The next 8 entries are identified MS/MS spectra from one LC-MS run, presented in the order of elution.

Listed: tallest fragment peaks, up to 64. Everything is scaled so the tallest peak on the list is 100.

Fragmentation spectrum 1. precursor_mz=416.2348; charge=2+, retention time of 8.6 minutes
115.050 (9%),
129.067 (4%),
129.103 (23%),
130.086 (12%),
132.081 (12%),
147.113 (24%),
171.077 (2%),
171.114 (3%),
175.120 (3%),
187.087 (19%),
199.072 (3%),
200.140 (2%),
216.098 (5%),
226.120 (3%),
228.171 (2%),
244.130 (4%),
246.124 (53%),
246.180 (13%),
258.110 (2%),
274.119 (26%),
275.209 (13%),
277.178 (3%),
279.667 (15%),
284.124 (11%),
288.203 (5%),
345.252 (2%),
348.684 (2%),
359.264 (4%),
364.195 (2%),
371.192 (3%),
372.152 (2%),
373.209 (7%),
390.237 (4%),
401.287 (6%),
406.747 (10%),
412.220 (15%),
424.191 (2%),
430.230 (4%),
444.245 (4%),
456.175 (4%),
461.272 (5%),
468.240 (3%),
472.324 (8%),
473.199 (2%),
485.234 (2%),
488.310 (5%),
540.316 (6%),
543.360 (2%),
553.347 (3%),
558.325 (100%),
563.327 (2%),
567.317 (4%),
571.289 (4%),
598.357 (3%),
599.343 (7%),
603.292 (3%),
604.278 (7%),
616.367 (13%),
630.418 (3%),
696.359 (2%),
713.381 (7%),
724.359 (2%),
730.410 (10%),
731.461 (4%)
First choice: TNQEIVK (99%)
Modified residues: none
Monoisotopic mass: 830.4498 Da
Share of listed intensity explained: 26%
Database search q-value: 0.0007
Taxon: Methanococcus maripaludis
Marked peaks:
115.050 (9%) n/a,
129.067 (4%) n/a,
129.103 (23%) y1-H2O,
130.086 (12%) y1-NH3,
132.081 (12%) n/a,
147.113 (24%) y1,
171.077 (2%) n/a,
171.114 (3%) n/a,
175.120 (3%) n/a,
187.087 (19%) n/a,
199.072 (3%) b2-NH3,
200.140 (2%) n/a,
216.098 (5%) b2,
226.120 (3%) n/a,
228.171 (2%) y2-H2O,
244.130 (4%) n/a,
246.124 (53%) n/a,
246.180 (13%) y2,
258.110 (2%) n/a,
274.119 (26%) n/a,
275.209 (13%) n/a,
277.178 (3%) n/a,
279.667 (15%) n/a,
284.124 (11%) n/a,
288.203 (5%) n/a,
345.252 (2%) n/a,
348.684 (2%) n/a,
359.264 (4%) y3,
364.195 (2%) n/a,
371.192 (3%) int(QEI),
372.152 (2%) int(NQE),
373.209 (7%) n/a,
390.237 (4%) n/a,
401.287 (6%) n/a,
406.747 (10%) n/a,
412.220 (15%) n/a,
424.191 (2%) n/a,
430.230 (4%) n/a,
444.245 (4%) n/a,
456.175 (4%) b4-NH3,
461.272 (5%) n/a,
468.240 (3%) n/a,
472.324 (8%) n/a,
473.199 (2%) b4,
485.234 (2%) int(NQEI),
488.310 (5%) y4,
540.316 (6%) n/a,
543.360 (2%) n/a,
553.347 (3%) n/a,
558.325 (100%) n/a,
563.327 (2%) n/a,
567.317 (4%) n/a,
571.289 (4%) n/a,
598.357 (3%) y5-H2O,
599.343 (7%) y5-NH3,
603.292 (3%) n/a,
604.278 (7%) n/a,
616.367 (13%) y5,
630.418 (3%) n/a,
696.359 (2%) n/a,
713.381 (7%) y6-NH3,
724.359 (2%) n/a,
730.410 (10%) y6,
731.461 (4%) n/a

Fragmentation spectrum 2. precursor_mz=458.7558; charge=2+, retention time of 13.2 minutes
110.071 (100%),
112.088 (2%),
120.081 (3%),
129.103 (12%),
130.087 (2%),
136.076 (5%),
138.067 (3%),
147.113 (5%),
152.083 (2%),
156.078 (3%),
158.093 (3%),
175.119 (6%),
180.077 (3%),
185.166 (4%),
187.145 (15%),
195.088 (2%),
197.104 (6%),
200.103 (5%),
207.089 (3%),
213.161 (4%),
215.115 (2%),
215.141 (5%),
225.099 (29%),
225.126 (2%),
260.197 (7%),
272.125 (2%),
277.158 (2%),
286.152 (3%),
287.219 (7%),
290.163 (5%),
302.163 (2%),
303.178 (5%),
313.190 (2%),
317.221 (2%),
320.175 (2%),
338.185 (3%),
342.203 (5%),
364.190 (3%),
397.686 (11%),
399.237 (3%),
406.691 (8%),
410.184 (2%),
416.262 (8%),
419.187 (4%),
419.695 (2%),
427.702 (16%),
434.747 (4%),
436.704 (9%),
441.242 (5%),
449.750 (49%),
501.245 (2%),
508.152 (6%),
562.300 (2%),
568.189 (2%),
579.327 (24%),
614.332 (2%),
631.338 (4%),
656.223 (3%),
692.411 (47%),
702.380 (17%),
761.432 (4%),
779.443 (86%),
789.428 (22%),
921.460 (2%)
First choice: HSLYLAGR (99%)
Modified residues: none
Monoisotopic mass: 915.4926 Da
Share of listed intensity explained: 65%
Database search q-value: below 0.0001
Taxon: Methanococcus maripaludis
Marked peaks:
110.071 (100%) imm H,
112.088 (2%) imm R-NH3,
120.081 (3%) n/a,
129.103 (12%) n/a,
130.087 (2%) n/a,
136.076 (5%) imm Y,
138.067 (3%) n/a,
147.113 (5%) n/a,
152.083 (2%) n/a,
156.078 (3%) n/a,
158.093 (3%) y1-NH3,
175.119 (6%) y1,
180.077 (3%) n/a,
185.166 (4%) n/a,
187.145 (15%) n/a,
195.088 (2%) n/a,
197.104 (6%) a2,
200.103 (5%) n/a,
207.089 (3%) b2-H2O,
213.161 (4%) n/a,
215.115 (2%) y2-NH3,
215.141 (5%) n/a,
225.099 (29%) b2,
225.126 (2%) n/a,
260.197 (7%) n/a,
272.125 (2%) n/a,
277.158 (2%) int(LY),
286.152 (3%) y3-NH3,
287.219 (7%) n/a,
290.163 (5%) y5(2+),
302.163 (2%) n/a,
303.178 (5%) y3,
313.190 (2%) n/a,
317.221 (2%) n/a,
320.175 (2%) b3-H2O,
338.185 (3%) b3,
342.203 (5%) n/a,
364.190 (3%) int(SLY),
397.686 (11%) n/a,
399.237 (3%) y4-NH3,
406.691 (8%) n/a,
410.184 (2%) n/a,
416.262 (8%) y4,
419.187 (4%) n/a,
419.695 (2%) n/a,
427.702 (16%) n/a,
434.747 (4%) n/a,
436.704 (9%) n/a,
441.242 (5%) n/a,
449.750 (49%) precursor-H2O(2+),
501.245 (2%) b4,
508.152 (6%) n/a,
562.300 (2%) y5-NH3,
568.189 (2%) n/a,
579.327 (24%) y5,
614.332 (2%) b5,
631.338 (4%) n/a,
656.223 (3%) n/a,
692.411 (47%) y6,
702.380 (17%) n/a,
761.432 (4%) y7-H2O,
779.443 (86%) y7,
789.428 (22%) n/a,
921.460 (2%) n/a

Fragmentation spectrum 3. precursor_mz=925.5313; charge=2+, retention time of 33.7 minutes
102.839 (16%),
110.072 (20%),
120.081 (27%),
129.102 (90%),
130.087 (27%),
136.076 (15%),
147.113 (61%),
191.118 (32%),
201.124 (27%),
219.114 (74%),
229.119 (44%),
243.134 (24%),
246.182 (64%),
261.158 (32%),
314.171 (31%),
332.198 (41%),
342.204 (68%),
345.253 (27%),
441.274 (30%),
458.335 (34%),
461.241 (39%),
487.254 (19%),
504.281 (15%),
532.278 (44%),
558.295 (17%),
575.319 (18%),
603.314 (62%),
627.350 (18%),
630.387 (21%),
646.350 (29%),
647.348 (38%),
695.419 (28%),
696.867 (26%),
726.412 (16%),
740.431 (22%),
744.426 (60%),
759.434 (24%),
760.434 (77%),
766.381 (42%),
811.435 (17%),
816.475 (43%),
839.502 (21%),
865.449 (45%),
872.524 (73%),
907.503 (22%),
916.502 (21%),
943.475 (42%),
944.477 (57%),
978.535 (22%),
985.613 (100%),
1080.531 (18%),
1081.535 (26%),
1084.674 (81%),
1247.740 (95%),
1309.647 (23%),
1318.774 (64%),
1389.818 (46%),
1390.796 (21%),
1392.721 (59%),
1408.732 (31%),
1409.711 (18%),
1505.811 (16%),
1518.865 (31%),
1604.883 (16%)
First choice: AFLEAAYVLKNGDIVVK (99%)
Modified residues: none
Monoisotopic mass: 1849.0349 Da
Share of listed intensity explained: 67%
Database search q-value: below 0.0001
Taxon: Methanococcus maripaludis
Marked peaks:
102.839 (16%) n/a,
110.072 (20%) n/a,
120.081 (27%) imm F,
129.102 (90%) y1-H2O,
130.087 (27%) y1-NH3,
136.076 (15%) imm Y,
147.113 (61%) y1,
191.118 (32%) a2,
201.124 (27%) n/a,
219.114 (74%) b2,
229.119 (44%) n/a,
243.134 (24%) int(LE),
246.182 (64%) y2,
261.158 (32%) n/a,
314.171 (31%) int(LEA),
332.198 (41%) b3,
342.204 (68%) n/a,
345.253 (27%) y3,
441.274 (30%) n/a,
458.335 (34%) y4,
461.241 (39%) b4,
487.254 (19%) n/a,
504.281 (15%) a5,
532.278 (44%) b5,
558.295 (17%) n/a,
575.319 (18%) a6,
603.314 (62%) b6,
627.350 (18%) n/a,
630.387 (21%) y6,
646.350 (29%) n/a,
647.348 (38%) n/a,
695.419 (28%) y13(2+),
696.867 (26%) b13(2+),
726.412 (16%) y7-H2O,
740.431 (22%) n/a,
744.426 (60%) y7,
759.434 (24%) n/a,
760.434 (77%) n/a,
766.381 (42%) b7,
811.435 (17%) n/a,
816.475 (43%) y15(2+),
839.502 (21%) n/a,
865.449 (45%) b8,
872.524 (73%) y8,
907.503 (22%) n/a,
916.502 (21%) n/a,
943.475 (42%) n/a,
944.477 (57%) n/a,
978.535 (22%) b9,
985.613 (100%) y9,
1080.531 (18%) n/a,
1081.535 (26%) n/a,
1084.674 (81%) y10,
1247.740 (95%) y11,
1309.647 (23%) n/a,
1318.774 (64%) y12,
1389.818 (46%) y13,
1390.796 (21%) n/a,
1392.721 (59%) b13,
1408.732 (31%) n/a,
1409.711 (18%) n/a,
1505.811 (16%) b14,
1518.865 (31%) y14,
1604.883 (16%) b15
Apparently also in the isolation window: DILVVDLHPVEDEINK, charge 2, m/z 924.50; its peaks: 229.119 b2, 261.158 y2, 342.204 b3, 441.274 b4, 943.475 y8, 1080.531 y9

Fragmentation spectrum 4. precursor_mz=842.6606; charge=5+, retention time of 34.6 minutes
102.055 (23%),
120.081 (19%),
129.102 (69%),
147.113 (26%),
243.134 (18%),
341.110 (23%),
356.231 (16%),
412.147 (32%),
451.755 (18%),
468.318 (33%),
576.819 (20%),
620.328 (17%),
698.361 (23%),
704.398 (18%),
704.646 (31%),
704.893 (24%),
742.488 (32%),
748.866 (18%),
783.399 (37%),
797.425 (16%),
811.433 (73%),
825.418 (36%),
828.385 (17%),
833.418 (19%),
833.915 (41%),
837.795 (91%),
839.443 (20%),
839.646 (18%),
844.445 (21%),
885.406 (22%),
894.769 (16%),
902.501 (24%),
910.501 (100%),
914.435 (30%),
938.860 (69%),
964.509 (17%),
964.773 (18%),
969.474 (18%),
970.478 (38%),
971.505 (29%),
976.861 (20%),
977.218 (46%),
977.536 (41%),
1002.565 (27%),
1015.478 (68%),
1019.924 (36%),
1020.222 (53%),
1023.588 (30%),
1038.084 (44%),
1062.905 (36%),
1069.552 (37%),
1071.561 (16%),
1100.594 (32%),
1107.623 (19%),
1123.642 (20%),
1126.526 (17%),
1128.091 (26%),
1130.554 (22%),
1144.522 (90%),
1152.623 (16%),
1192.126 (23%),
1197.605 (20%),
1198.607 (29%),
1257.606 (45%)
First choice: KLNPATGEVLEENPDFLKAGDAAIVKLM[Oxidation]PTKPLVMESVK (90%)
Modified residues: oxidation on M28
Monoisotopic mass: 4208.2477 Da
Share of listed intensity explained: 31%
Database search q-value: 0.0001
Taxon: Methanococcus maripaludis
Marked peaks:
102.055 (23%) imm E,
120.081 (19%) imm F,
129.102 (69%) y1-H2O,
147.113 (26%) y1,
243.134 (18%) n/a,
341.110 (23%) n/a,
356.231 (16%) b3,
412.147 (32%) n/a,
451.755 (18%) y8(2+),
468.318 (33%) n/a,
576.819 (20%) b11(2+),
620.328 (17%) n/a,
698.361 (23%) b13(2+),
704.398 (18%) n/a,
704.646 (31%) n/a,
704.893 (24%) n/a,
742.488 (32%) n/a,
748.866 (18%) n/a,
783.399 (37%) n/a,
797.425 (16%) n/a,
811.433 (73%) b8,
825.418 (36%) n/a,
828.385 (17%) n/a,
833.418 (19%) n/a,
833.915 (41%) n/a,
837.795 (91%) n/a,
839.443 (20%) n/a,
839.646 (18%) n/a,
844.445 (21%) n/a,
885.406 (22%) n/a,
894.769 (16%) n/a,
902.501 (24%) y8,
910.501 (100%) b9,
914.435 (30%) n/a,
938.860 (69%) y26(3+),
964.509 (17%) n/a,
964.773 (18%) n/a,
969.474 (18%) n/a,
970.478 (38%) n/a,
971.505 (29%) n/a,
976.861 (20%) y27(3+),
977.218 (46%) n/a,
977.536 (41%) n/a,
1002.565 (27%) n/a,
1015.478 (68%) n/a,
1019.924 (36%) n/a,
1020.222 (53%) n/a,
1023.588 (30%) b10,
1038.084 (44%) n/a,
1062.905 (36%) y29(3+),
1069.552 (37%) n/a,
1071.561 (16%) n/a,
1100.594 (32%) y30(3+),
1107.623 (19%) y21(2+),
1123.642 (20%) n/a,
1126.526 (17%) n/a,
1128.091 (26%) n/a,
1130.554 (22%) n/a,
1144.522 (90%) n/a,
1152.623 (16%) b11,
1192.126 (23%) n/a,
1197.605 (20%) n/a,
1198.607 (29%) n/a,
1257.606 (45%) n/a

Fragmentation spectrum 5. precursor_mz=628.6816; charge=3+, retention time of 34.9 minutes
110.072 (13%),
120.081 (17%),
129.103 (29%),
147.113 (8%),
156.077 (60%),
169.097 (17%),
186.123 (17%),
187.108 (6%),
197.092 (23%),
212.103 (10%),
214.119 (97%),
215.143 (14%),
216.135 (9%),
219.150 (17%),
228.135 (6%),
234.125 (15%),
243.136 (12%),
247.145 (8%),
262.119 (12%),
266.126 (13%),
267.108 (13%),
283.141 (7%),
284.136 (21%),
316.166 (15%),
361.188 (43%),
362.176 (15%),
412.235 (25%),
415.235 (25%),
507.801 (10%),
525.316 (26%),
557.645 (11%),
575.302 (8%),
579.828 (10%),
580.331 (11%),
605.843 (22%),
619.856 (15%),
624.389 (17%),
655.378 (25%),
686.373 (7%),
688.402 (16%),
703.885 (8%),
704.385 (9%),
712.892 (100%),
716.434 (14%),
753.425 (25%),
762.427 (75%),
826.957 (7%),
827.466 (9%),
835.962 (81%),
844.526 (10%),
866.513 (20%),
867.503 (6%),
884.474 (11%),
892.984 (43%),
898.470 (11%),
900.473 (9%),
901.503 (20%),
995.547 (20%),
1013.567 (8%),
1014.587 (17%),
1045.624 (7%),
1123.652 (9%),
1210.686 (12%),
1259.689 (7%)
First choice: VNFVDVSKELEVLKQH (99%)
Modified residues: none
Monoisotopic mass: 1883.0153 Da
Share of listed intensity explained: 75%
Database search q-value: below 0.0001
Taxon: Methanococcus maripaludis
Marked peaks:
110.072 (13%) imm H,
120.081 (17%) imm F,
129.103 (29%) n/a,
147.113 (8%) n/a,
156.077 (60%) y1,
169.097 (17%) int(VS-H2O),
186.123 (17%) a2,
187.108 (6%) int(VS),
197.092 (23%) b2-NH3,
212.103 (10%) n/a,
214.119 (97%) b2,
215.143 (14%) n/a,
216.135 (9%) int(SK),
219.150 (17%) int(FV-CO),
228.135 (6%) n/a,
234.125 (15%) int(NF-CO),
243.136 (12%) int(EL),
247.145 (8%) int(FV),
262.119 (12%) int(NF),
266.126 (13%) y2-H2O,
267.108 (13%) y2-NH3,
283.141 (7%) n/a,
284.136 (21%) y2,
316.166 (15%) n/a,
361.188 (43%) b3,
362.176 (15%) n/a,
412.235 (25%) y3,
415.235 (25%) n/a,
507.801 (10%) n/a,
525.316 (26%) y4,
557.645 (11%) y14(3+),
575.302 (8%) n/a,
579.828 (10%) n/a,
580.331 (11%) n/a,
605.843 (22%) y10(2+),
619.856 (15%) n/a,
624.389 (17%) y5,
655.378 (25%) y11(2+),
686.373 (7%) n/a,
688.402 (16%) n/a,
703.885 (8%) y12-H2O(2+),
704.385 (9%) y12-NH3(2+),
712.892 (100%) y12(2+),
716.434 (14%) n/a,
753.425 (25%) y6,
762.427 (75%) y13(2+),
826.957 (7%) y14-H2O(2+),
827.466 (9%) y14-H2O(2+) isotope,
835.962 (81%) y14(2+),
844.526 (10%) n/a,
866.513 (20%) y7,
867.503 (6%) n/a,
884.474 (11%) y15-NH3(2+),
892.984 (43%) y15(2+),
898.470 (11%) n/a,
900.473 (9%) n/a,
901.503 (20%) n/a,
995.547 (20%) y8,
1013.567 (8%) n/a,
1014.587 (17%) n/a,
1045.624 (7%) n/a,
1123.652 (9%) y9,
1210.686 (12%) y10,
1259.689 (7%) n/a

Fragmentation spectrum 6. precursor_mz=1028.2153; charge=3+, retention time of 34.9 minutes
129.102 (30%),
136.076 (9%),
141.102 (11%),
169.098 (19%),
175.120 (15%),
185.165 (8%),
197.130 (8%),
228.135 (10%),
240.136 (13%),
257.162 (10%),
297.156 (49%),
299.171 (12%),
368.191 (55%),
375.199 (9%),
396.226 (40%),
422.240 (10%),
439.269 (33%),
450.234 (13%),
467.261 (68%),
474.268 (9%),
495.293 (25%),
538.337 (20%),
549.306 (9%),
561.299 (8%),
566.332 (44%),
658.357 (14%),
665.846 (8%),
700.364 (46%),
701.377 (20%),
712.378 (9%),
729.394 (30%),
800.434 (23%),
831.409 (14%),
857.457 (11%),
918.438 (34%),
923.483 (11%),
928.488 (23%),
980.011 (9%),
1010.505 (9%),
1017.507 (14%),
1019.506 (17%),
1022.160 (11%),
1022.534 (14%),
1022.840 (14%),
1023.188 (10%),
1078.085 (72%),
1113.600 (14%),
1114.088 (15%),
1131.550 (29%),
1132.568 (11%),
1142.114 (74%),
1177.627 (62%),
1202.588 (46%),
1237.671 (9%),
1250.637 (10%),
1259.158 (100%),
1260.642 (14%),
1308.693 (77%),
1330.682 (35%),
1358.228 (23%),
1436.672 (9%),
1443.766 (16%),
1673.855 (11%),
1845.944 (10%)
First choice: APAQVVYAGAPVITATEIKANVSMPEVAER (99%)
Modified residues: none
Monoisotopic mass: 3081.6169 Da
Share of listed intensity explained: 87%
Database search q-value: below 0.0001
Taxon: Methanococcus maripaludis
Marked peaks:
129.102 (30%) n/a,
136.076 (9%) imm Y,
141.102 (11%) a2,
169.098 (19%) b2,
175.120 (15%) y1,
185.165 (8%) n/a,
197.130 (8%) int(PV),
228.135 (10%) int(QV),
240.136 (13%) b3,
257.162 (10%) n/a,
297.156 (49%) int(PAQ),
299.171 (12%) int(AQV),
368.191 (55%) b4,
375.199 (9%) y3,
396.226 (40%) int(PAQV),
422.240 (10%) n/a,
439.269 (33%) a5,
450.234 (13%) b5-NH3,
467.261 (68%) b5,
474.268 (9%) y4,
495.293 (25%) int(PAQVV),
538.337 (20%) a6,
549.306 (9%) b6-NH3,
561.299 (8%) n/a,
566.332 (44%) b6,
658.357 (14%) int(PAQVVY),
665.846 (8%) y12(2+),
700.364 (46%) y6,
701.377 (20%) n/a,
712.378 (9%) b7-NH3,
729.394 (30%) b7,
800.434 (23%) b8,
831.409 (14%) y7,
857.457 (11%) b9,
918.438 (34%) y8,
923.483 (11%) y17(2+),
928.488 (23%) b10,
980.011 (9%) y18(2+),
1010.505 (9%) n/a,
1017.507 (14%) y9,
1019.506 (17%) n/a,
1022.160 (11%) n/a,
1022.534 (14%) precursor-NH3(3+),
1022.840 (14%) n/a,
1023.188 (10%) n/a,
1078.085 (72%) y20(2+),
1113.600 (14%) y21(2+),
1114.088 (15%) n/a,
1131.550 (29%) y10,
1132.568 (11%) n/a,
1142.114 (74%) y22(2+),
1177.627 (62%) y23(2+),
1202.588 (46%) y11,
1237.671 (9%) n/a,
1250.637 (10%) y24-NH3(2+),
1259.158 (100%) y24(2+),
1260.642 (14%) n/a,
1308.693 (77%) y25(2+),
1330.682 (35%) y12,
1358.228 (23%) y26(2+),
1436.672 (9%) n/a,
1443.766 (16%) y13,
1673.855 (11%) y15,
1845.944 (10%) y17

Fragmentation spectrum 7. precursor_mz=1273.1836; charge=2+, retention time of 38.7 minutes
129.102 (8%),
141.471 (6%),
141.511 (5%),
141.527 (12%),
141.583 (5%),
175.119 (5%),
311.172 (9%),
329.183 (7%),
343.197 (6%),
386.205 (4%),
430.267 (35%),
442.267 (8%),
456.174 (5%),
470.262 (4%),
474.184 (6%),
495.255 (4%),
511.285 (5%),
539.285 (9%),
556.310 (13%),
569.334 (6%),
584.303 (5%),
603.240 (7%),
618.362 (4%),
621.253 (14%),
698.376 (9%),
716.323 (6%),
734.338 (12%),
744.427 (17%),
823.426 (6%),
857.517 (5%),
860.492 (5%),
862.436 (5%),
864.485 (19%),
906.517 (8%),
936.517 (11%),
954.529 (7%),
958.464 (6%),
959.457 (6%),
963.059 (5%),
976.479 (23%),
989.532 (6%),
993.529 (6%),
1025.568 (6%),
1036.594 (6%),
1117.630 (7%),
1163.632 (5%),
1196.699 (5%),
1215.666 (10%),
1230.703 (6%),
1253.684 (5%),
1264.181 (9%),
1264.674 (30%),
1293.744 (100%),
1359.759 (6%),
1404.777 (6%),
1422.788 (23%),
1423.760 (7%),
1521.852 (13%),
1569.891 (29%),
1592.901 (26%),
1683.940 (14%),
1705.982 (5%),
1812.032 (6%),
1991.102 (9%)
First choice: DAGTEFIKNPIEIKEEITQLTR (99%)
Modified residues: none
Monoisotopic mass: 2544.3435 Da
Share of listed intensity explained: 36%
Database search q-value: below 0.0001
Taxon: Methanococcus maripaludis
Marked peaks:
129.102 (8%) n/a,
141.471 (6%) n/a,
141.511 (5%) n/a,
141.527 (12%) n/a,
141.583 (5%) n/a,
175.119 (5%) y1,
311.172 (9%) n/a,
329.183 (7%) n/a,
343.197 (6%) int(ITQ),
386.205 (4%) n/a,
430.267 (35%) n/a,
442.267 (8%) n/a,
456.174 (5%) b5-H2O,
470.262 (4%) n/a,
474.184 (6%) b5,
495.255 (4%) n/a,
511.285 (5%) n/a,
539.285 (9%) n/a,
556.310 (13%) n/a,
569.334 (6%) n/a,
584.303 (5%) n/a,
603.240 (7%) b6-H2O,
618.362 (4%) y5,
621.253 (14%) b6,
698.376 (9%) n/a,
716.323 (6%) b7-H2O,
734.338 (12%) b7,
744.427 (17%) n/a,
823.426 (6%) n/a,
857.517 (5%) n/a,
860.492 (5%) y7,
862.436 (5%) b8,
864.485 (19%) n/a,
906.517 (8%) y15(2+),
936.517 (11%) n/a,
954.529 (7%) n/a,
958.464 (6%) b9-H2O,
959.457 (6%) b9-NH3,
963.059 (5%) y16(2+),
976.479 (23%) b9,
989.532 (6%) y8,
993.529 (6%) n/a,
1025.568 (6%) n/a,
1036.594 (6%) y17(2+),
1117.630 (7%) y9,
1163.632 (5%) n/a,
1196.699 (5%) n/a,
1215.666 (10%) y21(2+),
1230.703 (6%) y10,
1253.684 (5%) n/a,
1264.181 (9%) precursor-H2O(2+),
1264.674 (30%) precursor-NH3(2+),
1293.744 (100%) n/a,
1359.759 (6%) y11,
1404.777 (6%) n/a,
1422.788 (23%) n/a,
1423.760 (7%) n/a,
1521.852 (13%) n/a,
1569.891 (29%) y13,
1592.901 (26%) n/a,
1683.940 (14%) y14,
1705.982 (5%) n/a,
1812.032 (6%) y15,
1991.102 (9%) n/a
Apparently also in the isolation window: AVSALNPTSIAVEPPELIGSGIPVSK, charge 2, m/z 1273.71; its peaks: 329.183 b4, 430.267 y4, 442.267 b5, 556.310 b6, 744.427 y8, 857.517 y9, 954.529 b10, 1025.568 b11, 1196.699 y12, 1253.684 b13, 1293.744 y13, 1422.788 y14, 1521.852 y15, 1592.901 y16, 1705.982 y17, 1991.102 y20

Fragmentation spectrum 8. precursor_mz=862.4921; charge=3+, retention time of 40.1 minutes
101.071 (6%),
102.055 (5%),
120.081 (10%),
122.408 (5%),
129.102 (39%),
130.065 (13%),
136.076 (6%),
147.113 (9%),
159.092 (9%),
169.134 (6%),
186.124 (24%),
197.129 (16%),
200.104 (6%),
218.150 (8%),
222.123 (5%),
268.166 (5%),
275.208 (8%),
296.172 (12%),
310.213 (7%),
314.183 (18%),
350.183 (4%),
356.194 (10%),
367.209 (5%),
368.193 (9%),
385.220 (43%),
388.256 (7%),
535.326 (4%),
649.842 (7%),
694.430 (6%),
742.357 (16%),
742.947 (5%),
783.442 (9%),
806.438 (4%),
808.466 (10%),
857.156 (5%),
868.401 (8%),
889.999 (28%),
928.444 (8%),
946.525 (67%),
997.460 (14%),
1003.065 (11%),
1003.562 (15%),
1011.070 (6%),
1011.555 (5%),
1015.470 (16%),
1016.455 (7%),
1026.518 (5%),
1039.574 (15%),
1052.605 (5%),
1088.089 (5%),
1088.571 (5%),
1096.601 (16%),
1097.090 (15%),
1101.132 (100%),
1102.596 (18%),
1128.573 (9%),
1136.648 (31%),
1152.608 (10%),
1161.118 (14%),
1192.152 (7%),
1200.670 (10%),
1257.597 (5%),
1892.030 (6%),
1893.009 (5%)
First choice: GKQAPVIPLITGQRVEDTFFGLAK (90%)
Modified residues: none
Monoisotopic mass: 2584.4377 Da
Share of listed intensity explained: 61%
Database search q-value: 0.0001
Taxon: Methanococcus maripaludis
Marked peaks:
101.071 (6%) imm Q,
102.055 (5%) imm E,
120.081 (10%) imm F,
122.408 (5%) n/a,
129.102 (39%) y1-H2O,
130.065 (13%) n/a,
136.076 (6%) n/a,
147.113 (9%) y1,
159.092 (9%) n/a,
169.134 (6%) int(PV-CO),
186.124 (24%) b2,
197.129 (16%) int(PV),
200.104 (6%) int(QA),
218.150 (8%) y2,
222.123 (5%) n/a,
268.166 (5%) y5(2+),
275.208 (8%) n/a,
296.172 (12%) b3-H2O,
310.213 (7%) int(PVI),
314.183 (18%) b3,
350.183 (4%) n/a,
356.194 (10%) n/a,
367.209 (5%) b4-H2O,
368.193 (9%) b4-NH3,
385.220 (43%) b4,
388.256 (7%) y4,
535.326 (4%) y5,
649.842 (7%) n/a,
694.430 (6%) b7,
742.357 (16%) n/a,
742.947 (5%) n/a,
783.442 (9%) y7,
806.438 (4%) n/a,
808.466 (10%) n/a,
857.156 (5%) n/a,
868.401 (8%) n/a,
889.999 (28%) n/a,
928.444 (8%) n/a,
946.525 (67%) y17(2+),
997.460 (14%) n/a,
1003.065 (11%) y18(2+),
1003.562 (15%) y18(2+) isotope,
1011.070 (6%) n/a,
1011.555 (5%) n/a,
1015.470 (16%) n/a,
1016.455 (7%) n/a,
1026.518 (5%) n/a,
1039.574 (15%) n/a,
1052.605 (5%) y19(2+),
1088.089 (5%) n/a,
1088.571 (5%) n/a,
1096.601 (16%) n/a,
1097.090 (15%) n/a,
1101.132 (100%) y20(2+),
1102.596 (18%) n/a,
1128.573 (9%) n/a,
1136.648 (31%) y21(2+),
1152.608 (10%) n/a,
1161.118 (14%) n/a,
1192.152 (7%) y22-NH3(2+),
1200.670 (10%) y22(2+),
1257.597 (5%) n/a,
1892.030 (6%) y17,
1893.009 (5%) n/a

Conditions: Organisms in this study: Nitratidesulfovibrio vulgaris str. Hildenborough and Methanococcus maripaludis S2. Peptides were generated by digestion with trypsin. Run on Orbitrap Exploris 480, fragmented with HCD.